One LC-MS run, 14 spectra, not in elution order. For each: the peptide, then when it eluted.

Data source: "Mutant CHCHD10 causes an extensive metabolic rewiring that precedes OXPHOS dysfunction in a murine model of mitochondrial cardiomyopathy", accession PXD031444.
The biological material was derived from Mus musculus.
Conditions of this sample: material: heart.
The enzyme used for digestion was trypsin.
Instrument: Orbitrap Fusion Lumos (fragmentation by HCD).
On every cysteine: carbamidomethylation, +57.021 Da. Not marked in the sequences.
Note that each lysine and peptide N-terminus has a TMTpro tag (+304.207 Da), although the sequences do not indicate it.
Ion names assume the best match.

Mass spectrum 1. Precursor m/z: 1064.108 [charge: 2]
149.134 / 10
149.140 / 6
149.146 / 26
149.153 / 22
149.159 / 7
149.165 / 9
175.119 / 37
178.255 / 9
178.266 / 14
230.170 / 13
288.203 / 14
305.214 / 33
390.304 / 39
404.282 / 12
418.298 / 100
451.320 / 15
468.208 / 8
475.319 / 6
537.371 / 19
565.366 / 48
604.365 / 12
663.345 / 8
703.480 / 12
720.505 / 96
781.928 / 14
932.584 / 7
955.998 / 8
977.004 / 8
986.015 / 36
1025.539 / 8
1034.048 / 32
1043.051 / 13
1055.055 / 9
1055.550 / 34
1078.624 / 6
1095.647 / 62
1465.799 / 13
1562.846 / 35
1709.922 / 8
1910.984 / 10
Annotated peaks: [(451.320, "y1+ +K"), (720.505, "y3+ +LR"), (932.584, "y5+ +PD"), (1095.647, "y6+ +Y"), (1465.799, "y10+"), (1562.846, "y11+ +P"), (781.928, "y11++"), (1709.922, "y12+ +F"), (418.298, "b1+ +L"), (565.366, "b2+ +F"), (703.480, "y3-NH3+"), (1078.624, "y6-NH3+"), (390.304, "a1+"), (537.371, "a2+"), (468.208, "internal PPSAD"), (305.214, "whole tag")]
Best hit: LFPPSADYPDLRK 99%
Eluted at 67.4 min

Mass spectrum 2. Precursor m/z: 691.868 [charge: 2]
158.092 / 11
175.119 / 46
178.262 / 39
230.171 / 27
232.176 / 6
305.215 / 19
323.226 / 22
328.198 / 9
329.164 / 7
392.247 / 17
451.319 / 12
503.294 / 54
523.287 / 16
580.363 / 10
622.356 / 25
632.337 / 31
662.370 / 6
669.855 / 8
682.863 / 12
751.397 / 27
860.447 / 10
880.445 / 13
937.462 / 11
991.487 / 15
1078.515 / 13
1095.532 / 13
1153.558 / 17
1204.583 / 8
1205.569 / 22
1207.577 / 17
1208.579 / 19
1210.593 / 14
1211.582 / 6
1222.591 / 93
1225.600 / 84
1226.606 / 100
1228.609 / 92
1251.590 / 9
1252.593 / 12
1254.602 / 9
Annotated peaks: [(175.119, "y1+ +R"), (503.294, "y5+"), (632.337, "y6+ +E"), (860.447, "y8+ +VE"), (991.487, "y9+ +M"), (392.247, "b1+ +S"), (523.287, "b2+ +M"), (622.356, "b3+ +V"), (751.397, "b4+ +E"), (880.445, "b5+ +E"), (937.462, "b6+ +G"), (1095.532, "b8+ +TG"), (158.092, "y1-NH3+"), (328.198, "y3-NH3+"), (682.863, "parent-H2O++"), (305.215, "whole tag")]
Best hit: SMVEEGTGLR 99%
Eluted at 33.0 min

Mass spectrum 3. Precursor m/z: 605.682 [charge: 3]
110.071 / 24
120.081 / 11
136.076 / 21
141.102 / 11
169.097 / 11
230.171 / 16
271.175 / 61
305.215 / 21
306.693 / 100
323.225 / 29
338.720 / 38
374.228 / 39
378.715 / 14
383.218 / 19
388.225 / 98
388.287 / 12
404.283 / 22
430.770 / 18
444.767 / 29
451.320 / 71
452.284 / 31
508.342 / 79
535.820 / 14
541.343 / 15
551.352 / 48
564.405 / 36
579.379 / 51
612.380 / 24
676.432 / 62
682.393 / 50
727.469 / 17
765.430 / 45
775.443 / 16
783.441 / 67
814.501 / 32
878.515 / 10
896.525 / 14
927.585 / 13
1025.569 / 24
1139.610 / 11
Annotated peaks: [(451.320, "y1+ +K"), (508.342, "y2+ +G"), (579.379, "y3+ +A"), (676.432, "y4+ +P"), (338.720, "y4++"), (452.284, "b1+ +F"), (551.352, "b2+ +V"), (682.393, "b3+ +M"), (783.441, "b4+ +T"), (896.525, "b5+ +I"), (1025.569, "b6+ +E"), (1139.610, "b7+ +N"), (765.430, "b4-H2O+"), (878.515, "b5-H2O+"), (141.102, "internal PA-CO"), (169.097, "internal PA"), (120.081, "immonium F"), (305.215, "whole tag")]
Best hit: FVMTIENPAGK 99%
Likely interfering peptide: VHAYIISYLK, charge 3, m/z 605.71; its peaks: b2+ 541.343, y2+ 564.405, b3+ 612.380, y3+ 727.469, b4+ 775.443, y4+ 814.501, y5+ 927.585
Eluted at 70.6 min

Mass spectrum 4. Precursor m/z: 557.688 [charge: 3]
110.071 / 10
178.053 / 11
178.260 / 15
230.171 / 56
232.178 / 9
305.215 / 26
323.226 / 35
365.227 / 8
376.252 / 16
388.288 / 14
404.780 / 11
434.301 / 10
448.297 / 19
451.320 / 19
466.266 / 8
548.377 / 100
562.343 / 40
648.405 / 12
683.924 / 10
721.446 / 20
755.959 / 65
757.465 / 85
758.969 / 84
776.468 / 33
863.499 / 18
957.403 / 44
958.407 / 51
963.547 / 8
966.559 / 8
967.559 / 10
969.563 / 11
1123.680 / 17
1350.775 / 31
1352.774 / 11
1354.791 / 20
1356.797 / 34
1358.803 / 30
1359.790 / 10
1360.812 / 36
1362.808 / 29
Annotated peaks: [(451.320, "y1+ +K"), (548.377, "y2+ +P"), (776.468, "y4+ +PM"), (863.499, "y5+ +S"), (648.405, "y6++ +K"), (376.252, "b1+ +A"), (404.780, "b2++ +K"), (448.297, "b3++ +S"), (1123.680, "b5+ +PM"), (562.343, "b5++"), (305.215, "whole tag")]
Best hit: AKSPMPK 99%
Eluted at 28.3 min

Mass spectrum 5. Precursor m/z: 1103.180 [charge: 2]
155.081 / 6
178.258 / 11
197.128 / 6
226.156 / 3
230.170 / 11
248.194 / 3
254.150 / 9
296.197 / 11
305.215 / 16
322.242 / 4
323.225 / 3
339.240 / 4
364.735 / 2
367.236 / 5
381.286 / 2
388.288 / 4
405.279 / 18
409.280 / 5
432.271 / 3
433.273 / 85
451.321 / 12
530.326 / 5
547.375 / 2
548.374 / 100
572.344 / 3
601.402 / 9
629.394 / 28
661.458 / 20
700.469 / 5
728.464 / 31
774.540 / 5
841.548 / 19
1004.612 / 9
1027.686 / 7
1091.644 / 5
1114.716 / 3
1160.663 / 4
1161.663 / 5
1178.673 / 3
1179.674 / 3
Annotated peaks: [(451.321, "y1+ +K"), (548.374, "y2+ +P"), (661.458, "y3+ +L"), (774.540, "y4+ +I"), (1027.686, "y7+ +PGV"), (1114.716, "y8+ +S"), (433.273, "b1+ +Q"), (530.326, "b2+ +P"), (629.394, "b3+ +V"), (728.464, "b4+ +V"), (841.548, "b5+ +I"), (1004.612, "b6+ +Y"), (1091.644, "b7+ +S"), (1178.673, "b8+ +S"), (1160.663, "b8-H2O+"), (405.279, "a1+"), (601.402, "a3+"), (700.469, "a4+"), (155.081, "internal PG"), (197.128, "internal PV"), (254.150, "internal PGV"), (296.197, "internal PVV"), (367.236, "internal PGVI"), (409.280, "internal PVVI"), (572.344, "internal PVVIY"), (305.215, "whole tag"), (1161.663, "b8-H2O+ isotope"), (1179.674, "b8+ isotope")]
Best hit: QPVVIYSSPGVILPK 99%
Eluted at 79.3 min

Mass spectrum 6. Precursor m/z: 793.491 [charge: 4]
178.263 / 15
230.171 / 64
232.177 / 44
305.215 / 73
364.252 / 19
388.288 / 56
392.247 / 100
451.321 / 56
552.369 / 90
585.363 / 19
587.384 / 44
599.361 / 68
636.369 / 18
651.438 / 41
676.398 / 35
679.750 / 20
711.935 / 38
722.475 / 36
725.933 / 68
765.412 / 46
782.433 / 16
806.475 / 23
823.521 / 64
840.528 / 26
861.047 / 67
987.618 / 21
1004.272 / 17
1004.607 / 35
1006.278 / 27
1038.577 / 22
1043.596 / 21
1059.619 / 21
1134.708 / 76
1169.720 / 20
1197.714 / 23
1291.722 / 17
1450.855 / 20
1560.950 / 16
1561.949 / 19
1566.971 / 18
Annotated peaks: [(451.321, "y1+ +K"), (552.369, "y2+ +T"), (651.438, "y3+ +V"), (722.475, "y4+ +A"), (823.521, "y5+ +T"), (1134.708, "y8+ +PTI"), (861.047, "y11++ +PGK"), (987.618, "y14++ +PGV"), (392.247, "b1+ +S"), (636.369, "b3+ +PF"), (765.412, "b4+ +E"), (1197.714, "b5+ +K"), (599.361, "b5++"), (676.398, "b7++ +PG"), (1450.855, "b8+ +V"), (725.933, "b8++"), (679.750, "b11+++ +PGK"), (364.252, "a1+"), (1169.720, "a5+"), (587.384, "internal KPG"), (806.475, "internal PFEK"), (840.528, "internal PGVPGK"), (305.215, "whole tag")]
Best hit: SPFEKPGVPGKPTITAVTK 99%
Eluted at 61.1 min

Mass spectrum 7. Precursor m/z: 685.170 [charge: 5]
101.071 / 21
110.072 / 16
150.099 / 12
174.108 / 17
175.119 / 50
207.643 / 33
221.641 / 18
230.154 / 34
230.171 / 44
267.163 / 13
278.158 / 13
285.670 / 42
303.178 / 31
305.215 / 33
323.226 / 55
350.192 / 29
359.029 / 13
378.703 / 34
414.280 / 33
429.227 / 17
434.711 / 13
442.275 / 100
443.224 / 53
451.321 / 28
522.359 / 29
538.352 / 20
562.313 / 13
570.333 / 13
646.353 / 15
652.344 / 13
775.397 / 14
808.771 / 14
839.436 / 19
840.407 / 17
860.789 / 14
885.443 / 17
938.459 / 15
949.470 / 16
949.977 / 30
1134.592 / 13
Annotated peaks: [(175.119, "y1+ +R"), (303.178, "y2+ +Q"), (646.353, "y5+ +ITE"), (775.397, "y6+ +E"), (938.459, "y7+ +Y"), (808.771, "y14+++"), (442.275, "b1+ +H"), (221.641, "b1++"), (570.333, "b2+ +Q"), (285.670, "b2++"), (350.192, "b3++ +E"), (378.703, "b4++ +G"), (885.443, "b5+ +E"), (443.224, "b5++"), (434.711, "b5-NH3++"), (414.280, "a1+"), (101.071, "immonium Q"), (110.072, "immonium H"), (305.215, "whole tag")]
Best hit: HQEGEIFDTEKEKYEITEQR 99%
Eluted at 50.6 min

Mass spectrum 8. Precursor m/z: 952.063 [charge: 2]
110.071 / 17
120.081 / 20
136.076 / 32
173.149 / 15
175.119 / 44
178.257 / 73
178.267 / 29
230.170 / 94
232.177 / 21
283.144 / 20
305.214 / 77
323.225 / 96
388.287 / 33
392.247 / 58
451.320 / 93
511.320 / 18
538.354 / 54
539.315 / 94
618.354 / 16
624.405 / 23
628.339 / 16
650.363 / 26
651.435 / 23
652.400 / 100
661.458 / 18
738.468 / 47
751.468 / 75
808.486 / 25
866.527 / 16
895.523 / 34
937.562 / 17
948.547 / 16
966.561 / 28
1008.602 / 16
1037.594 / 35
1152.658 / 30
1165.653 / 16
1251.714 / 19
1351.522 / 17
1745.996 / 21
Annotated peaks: [(451.320, "y1+ +K"), (538.354, "y2+ +S"), (651.435, "y3+ +L"), (738.468, "y4+ +S"), (866.527, "y5+ +Q"), (937.562, "y6+ +A"), (1008.602, "y7+ +A"), (1152.658, "y9+ +GS"), (1251.714, "y10+ +V"), (392.247, "b1+ +S"), (539.315, "b2+ +F"), (652.400, "b3+ +L"), (751.468, "b4+ +V"), (808.486, "b5+ +G"), (895.523, "b6+ +S"), (966.561, "b7+ +A"), (1037.594, "b8+ +A"), (1165.653, "b9+ +Q"), (948.547, "b7-H2O+"), (511.320, "a2+"), (624.405, "a3+"), (120.081, "immonium F"), (305.214, "whole tag")]
Best hit: SFLVGSAAQSLSK 99%
Eluted at 68.5 min

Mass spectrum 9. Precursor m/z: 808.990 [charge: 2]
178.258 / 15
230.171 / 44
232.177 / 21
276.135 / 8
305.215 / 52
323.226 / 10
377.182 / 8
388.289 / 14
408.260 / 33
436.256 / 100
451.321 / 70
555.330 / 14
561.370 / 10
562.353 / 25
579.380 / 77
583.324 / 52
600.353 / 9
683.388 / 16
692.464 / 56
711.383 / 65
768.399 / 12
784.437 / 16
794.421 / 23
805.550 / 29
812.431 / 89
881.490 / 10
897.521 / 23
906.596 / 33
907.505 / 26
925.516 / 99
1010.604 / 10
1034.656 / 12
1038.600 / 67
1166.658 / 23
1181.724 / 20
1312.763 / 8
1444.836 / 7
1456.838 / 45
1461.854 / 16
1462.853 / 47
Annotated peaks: [(451.321, "y1+ +K"), (579.380, "y2+ +Q"), (692.464, "y3+ +I"), (805.550, "y4+ +L"), (906.596, "y5+ +T"), (1034.656, "y6+ +Q"), (1181.724, "y7+ +F"), (436.256, "b1+ +M"), (583.324, "b2+ +F"), (711.383, "b3+ +Q"), (812.431, "b4+ +T"), (925.516, "b5+ +L"), (1038.600, "b6+ +I"), (1166.658, "b7+ +Q"), (561.370, "y2-H2O+"), (562.353, "y2-NH3+"), (794.421, "b4-H2O+"), (907.505, "b5-H2O+"), (408.260, "a1+"), (555.330, "a2+"), (683.388, "a3+"), (784.437, "a4+"), (897.521, "a5+"), (1010.604, "a6+"), (276.135, "internal FQ"), (377.182, "internal FQT"), (305.215, "whole tag")]
Best hit: MFQTLIQK 99%
Eluted at 76.4 min

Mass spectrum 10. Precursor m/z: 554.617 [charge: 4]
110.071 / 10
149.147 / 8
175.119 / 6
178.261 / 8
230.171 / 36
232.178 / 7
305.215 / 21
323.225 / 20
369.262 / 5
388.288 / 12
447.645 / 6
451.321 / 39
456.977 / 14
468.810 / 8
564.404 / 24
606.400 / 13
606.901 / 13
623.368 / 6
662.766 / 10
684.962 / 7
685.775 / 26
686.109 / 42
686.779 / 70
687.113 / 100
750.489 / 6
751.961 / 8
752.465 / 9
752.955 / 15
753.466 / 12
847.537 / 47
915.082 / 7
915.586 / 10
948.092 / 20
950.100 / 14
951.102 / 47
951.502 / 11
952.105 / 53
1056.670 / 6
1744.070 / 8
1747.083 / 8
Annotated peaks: [(451.321, "y1+ +K"), (564.404, "y2+ +L"), (750.489, "y3+ +W"), (847.537, "y4+ +P"), (369.262, "b1++ +K"), (468.810, "b3++ +AQ"), (684.962, "b4++ +K"), (456.977, "b4+++"), (305.215, "whole tag")]
Best hit: KAQKPWLK 99%
Eluted at 44.0 min

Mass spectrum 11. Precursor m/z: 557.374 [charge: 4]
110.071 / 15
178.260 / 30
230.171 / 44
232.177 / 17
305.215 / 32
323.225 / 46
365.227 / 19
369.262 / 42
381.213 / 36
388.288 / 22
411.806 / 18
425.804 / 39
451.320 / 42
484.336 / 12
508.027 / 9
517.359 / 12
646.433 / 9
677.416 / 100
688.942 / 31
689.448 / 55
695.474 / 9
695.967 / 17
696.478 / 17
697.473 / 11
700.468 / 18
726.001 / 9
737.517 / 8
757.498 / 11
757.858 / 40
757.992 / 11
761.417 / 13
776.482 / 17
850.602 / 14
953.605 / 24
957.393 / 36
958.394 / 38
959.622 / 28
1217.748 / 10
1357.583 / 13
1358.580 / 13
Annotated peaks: [(451.320, "y1+ +K"), (677.416, "y3+ +PE"), (776.482, "y4+ +V"), (688.942, "y7++ +PAK"), (737.517, "b1+ +K"), (369.262, "b1++"), (850.602, "b2+ +I"), (425.804, "b2++"), (726.001, "b5++ +PAK"), (484.336, "b5+++"), (517.359, "b6+++ +V"), (700.468, "internal PAKV"), (305.215, "whole tag")]
Best hit: KIPAKVPEK 98%
Eluted at 40.8 min

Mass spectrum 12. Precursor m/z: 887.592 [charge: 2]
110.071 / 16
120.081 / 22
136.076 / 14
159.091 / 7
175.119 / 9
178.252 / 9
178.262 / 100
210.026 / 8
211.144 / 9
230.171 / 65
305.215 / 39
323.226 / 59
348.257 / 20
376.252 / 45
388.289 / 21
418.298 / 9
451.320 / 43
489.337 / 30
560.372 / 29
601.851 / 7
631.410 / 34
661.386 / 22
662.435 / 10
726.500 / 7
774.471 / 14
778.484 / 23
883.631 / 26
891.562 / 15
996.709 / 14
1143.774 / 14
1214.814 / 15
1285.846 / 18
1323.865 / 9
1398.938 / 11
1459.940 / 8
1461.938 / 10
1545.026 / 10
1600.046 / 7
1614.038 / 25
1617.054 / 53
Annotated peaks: [(451.320, "y1+ +K"), (883.631, "y2+ +K"), (996.709, "y3+ +L"), (1143.774, "y4+ +F"), (1214.814, "y5+ +A"), (1285.846, "y6+ +A"), (1398.938, "y7+ +L"), (376.252, "b1+ +A"), (489.337, "b2+ +L"), (560.372, "b3+ +A"), (631.410, "b4+ +A"), (778.484, "b5+ +F"), (891.562, "b6+ +L"), (1323.865, "b7+ +K"), (662.435, "b7++"), (348.257, "a1+"), (120.081, "immonium F"), (305.215, "whole tag")]
Best hit: ALAAFLKK 99%
Eluted at 73.7 min

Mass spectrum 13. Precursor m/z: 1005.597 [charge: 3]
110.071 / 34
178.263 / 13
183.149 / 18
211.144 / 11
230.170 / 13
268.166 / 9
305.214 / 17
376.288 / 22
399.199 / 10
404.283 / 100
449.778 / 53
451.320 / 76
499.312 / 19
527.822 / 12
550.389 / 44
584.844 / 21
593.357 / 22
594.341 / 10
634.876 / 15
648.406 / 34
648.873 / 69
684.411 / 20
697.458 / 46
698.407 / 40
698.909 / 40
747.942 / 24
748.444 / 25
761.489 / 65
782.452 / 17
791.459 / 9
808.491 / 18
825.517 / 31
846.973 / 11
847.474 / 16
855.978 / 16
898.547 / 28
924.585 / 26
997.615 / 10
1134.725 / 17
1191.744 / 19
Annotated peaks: [(451.320, "y1+ +K"), (550.389, "y2+ +V"), (697.458, "y3+ +F"), (825.517, "y4+ +Q"), (924.585, "y5+ +V"), (1134.725, "y7+ +PI"), (1191.744, "y8+ +G"), (404.283, "b1+ +V"), (648.406, "b3+ +PF"), (761.489, "b4+ +I"), (898.547, "b5+ +H"), (449.778, "b5++"), (997.615, "b6+ +V"), (499.312, "b6++"), (527.822, "b7++ +G"), (584.844, "b8++ +N"), (648.873, "b9++ +Q"), (698.407, "b10++ +V"), (747.942, "b11++ +V"), (791.459, "b12++ +S"), (855.978, "b13++ +E"), (808.491, "y4-NH3+"), (782.452, "b12-H2O++"), (846.973, "b13-H2O++"), (376.288, "a1+"), (183.149, "internal PI-CO"), (211.144, "internal PI"), (268.166, "internal LGP"), (399.199, "internal VGNQ"), (594.341, "internal PFIHV"), (684.411, "internal PIVQFV"), (110.071, "immonium H"), (305.214, "whole tag"), (698.909, "b10++ isotope"), (748.444, "b11++ isotope"), (847.474, "b13-H2O++ isotope")]
Best hit: VPFIHVGNQVVSELGPIVQFVK 99%
Eluted at 117.6 min

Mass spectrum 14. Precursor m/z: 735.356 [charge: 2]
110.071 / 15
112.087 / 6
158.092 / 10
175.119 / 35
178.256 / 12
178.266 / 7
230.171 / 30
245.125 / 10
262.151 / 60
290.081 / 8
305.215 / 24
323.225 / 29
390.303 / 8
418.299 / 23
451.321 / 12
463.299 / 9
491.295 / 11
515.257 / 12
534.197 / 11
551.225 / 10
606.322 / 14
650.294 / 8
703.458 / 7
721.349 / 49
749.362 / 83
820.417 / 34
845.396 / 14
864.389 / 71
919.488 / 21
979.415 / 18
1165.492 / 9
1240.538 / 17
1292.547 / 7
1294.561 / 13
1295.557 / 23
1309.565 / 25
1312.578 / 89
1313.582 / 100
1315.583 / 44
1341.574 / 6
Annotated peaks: [(175.119, "y1+ +R"), (262.151, "y2+ +S"), (551.225, "y4+ +CE"), (650.294, "y5+ +V"), (749.362, "y6+ +V"), (864.389, "y7+ +D"), (979.415, "y8+ +D"), (491.295, "b1+ +W"), (606.322, "b2+ +D"), (721.349, "b3+ +D"), (820.417, "b4+ +V"), (919.488, "b5+ +V"), (158.092, "y1-NH3+"), (245.125, "y2-NH3+"), (534.197, "y4-NH3+"), (463.299, "a1+"), (290.081, "internal CE"), (112.087, "immonium R-NH3"), (305.215, "whole tag")]
Best hit: WDDVVCESR 99%
Eluted at 48.0 min